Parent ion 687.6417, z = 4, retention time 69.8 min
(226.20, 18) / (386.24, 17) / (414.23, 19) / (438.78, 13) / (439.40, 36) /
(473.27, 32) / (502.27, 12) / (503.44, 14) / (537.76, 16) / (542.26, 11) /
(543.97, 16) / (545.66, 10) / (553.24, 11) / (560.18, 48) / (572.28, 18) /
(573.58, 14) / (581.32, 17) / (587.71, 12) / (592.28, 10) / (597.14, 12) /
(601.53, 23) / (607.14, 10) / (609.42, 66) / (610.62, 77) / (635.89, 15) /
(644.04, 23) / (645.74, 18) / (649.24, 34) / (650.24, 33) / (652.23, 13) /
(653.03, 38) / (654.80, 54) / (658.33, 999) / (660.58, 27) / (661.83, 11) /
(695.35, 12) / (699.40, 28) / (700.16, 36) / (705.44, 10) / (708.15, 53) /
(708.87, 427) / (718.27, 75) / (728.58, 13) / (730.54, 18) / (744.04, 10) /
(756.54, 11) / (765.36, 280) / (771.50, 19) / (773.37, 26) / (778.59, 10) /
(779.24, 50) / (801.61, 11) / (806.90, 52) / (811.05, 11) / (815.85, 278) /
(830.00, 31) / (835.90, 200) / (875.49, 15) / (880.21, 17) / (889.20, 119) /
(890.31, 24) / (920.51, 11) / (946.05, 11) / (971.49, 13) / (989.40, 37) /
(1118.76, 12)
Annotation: y_11^2+ = 609.42 | y_12^2+ +P = 658.33 | y_13^2+ +T = 708.87 | y_14^2+ +I = 765.36 | y_15^2+ +T = 815.85 | y_16^2+ +F = 889.20 | y_18^2+ +SL = 989.40 | y_23^3+ = 835.90 | b_11^2+ = 610.62
Peptide: DKGIKTKSLFTITPGSEQVRATLTR (0.99)
Modified residues: none; Formula: C120H207N35O38; Theoretical neutral mass: 2746.5341 Da; Precursor mass error: +1.3 ppm; Cleavages seen: 8 of 24; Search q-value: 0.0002

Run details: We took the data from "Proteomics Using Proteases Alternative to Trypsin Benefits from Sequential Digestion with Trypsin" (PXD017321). Source organism: Schizosaccharomyces pombe OY26. The measurements used LTQ Orbitrap Elite as the mass spectrometer and CID for fragmentation. Fragments were measured at unit resolution, so match them within 0.5 m/z.